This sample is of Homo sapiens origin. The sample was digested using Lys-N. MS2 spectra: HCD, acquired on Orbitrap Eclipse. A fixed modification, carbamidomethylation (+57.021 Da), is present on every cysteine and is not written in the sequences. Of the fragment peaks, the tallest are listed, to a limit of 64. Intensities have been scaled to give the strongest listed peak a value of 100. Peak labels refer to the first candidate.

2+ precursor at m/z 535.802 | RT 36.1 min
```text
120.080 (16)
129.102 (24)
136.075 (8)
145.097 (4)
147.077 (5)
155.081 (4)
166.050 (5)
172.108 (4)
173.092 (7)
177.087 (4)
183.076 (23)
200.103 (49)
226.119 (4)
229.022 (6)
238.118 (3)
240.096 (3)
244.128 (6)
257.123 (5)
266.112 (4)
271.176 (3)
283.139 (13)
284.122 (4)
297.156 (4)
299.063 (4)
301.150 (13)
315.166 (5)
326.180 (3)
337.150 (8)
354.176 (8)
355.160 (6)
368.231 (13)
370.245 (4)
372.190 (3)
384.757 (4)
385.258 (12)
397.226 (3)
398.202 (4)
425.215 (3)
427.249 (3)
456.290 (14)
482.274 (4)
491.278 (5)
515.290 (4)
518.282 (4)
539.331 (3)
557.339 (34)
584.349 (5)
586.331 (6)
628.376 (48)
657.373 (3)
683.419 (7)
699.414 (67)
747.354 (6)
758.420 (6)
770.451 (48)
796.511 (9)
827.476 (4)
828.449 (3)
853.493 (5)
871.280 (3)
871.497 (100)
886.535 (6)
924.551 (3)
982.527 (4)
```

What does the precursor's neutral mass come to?
Evaluating 2 × (m/z − 1.00728) gives 1069.589 Da.

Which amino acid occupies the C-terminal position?
Leucine or isoleucine, L/I.

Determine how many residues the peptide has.
11 amino acid residues.

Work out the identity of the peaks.
145.097 TA-CO internal, 155.081 TA-H2O internal, 172.108 a2+, 173.092 TA internal, 183.076 b2-NH3+, 200.103 b2+, 226.119 TAA-H2O internal, 244.128 TAA internal, 271.176 y2-NH3+, 283.139 b3-H2O+, 284.122 b3-NH3+, 301.150 b3+, 315.166 TAAA internal, 354.176 b4-H2O+, 355.160 b4-NH3+, 368.231 y3-NH3+, 372.190 b4+, 385.258 y3+, 425.215 b5-H2O+, 427.249 y9-H2O++, 456.290 y4+, 491.278 y10-H2O++, 539.331 y5-H2O+, 557.339 y5+, 628.376 y6+, 699.414 y7+, 770.451 y8+, 853.493 y9-H2O+, 871.497 y9+, 982.527 y10-NH3+

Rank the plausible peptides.
AQTAAATAPRI
How sure: 99%

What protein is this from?
Succinate dehydrogenase [ubiquinone] iron-sulfur subunit, mitochondrial (SDHB, P21912), residues 29 to 39.